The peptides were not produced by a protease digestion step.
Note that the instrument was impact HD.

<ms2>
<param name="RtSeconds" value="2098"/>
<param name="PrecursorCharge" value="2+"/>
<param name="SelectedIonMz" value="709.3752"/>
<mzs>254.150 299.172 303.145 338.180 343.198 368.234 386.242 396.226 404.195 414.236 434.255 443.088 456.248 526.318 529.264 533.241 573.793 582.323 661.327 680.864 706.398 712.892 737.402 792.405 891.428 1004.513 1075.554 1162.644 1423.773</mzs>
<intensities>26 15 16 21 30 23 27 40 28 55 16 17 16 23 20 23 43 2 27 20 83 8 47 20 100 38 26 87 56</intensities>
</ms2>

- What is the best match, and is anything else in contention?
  {"GTIAAITEKETHF": "99%"}

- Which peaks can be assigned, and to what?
  303.145  y(2)
404.195  y(3)
533.241  y(4)
661.327  y(5)
891.428  y(7)
1004.513  y(8)
1075.554  y(9)
573.793  y(10)++
680.864  y(12)++
343.198  b(4)
414.236  b(5)
529.264  y(9)-H2O++
254.150  b(3)-H2O
396.226  b(5)-H2O
434.255  b(9)-H2O++
386.242  a(5)

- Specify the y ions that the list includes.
  y2, y3, y4, y5, y7, y8, y9, y10 and y12.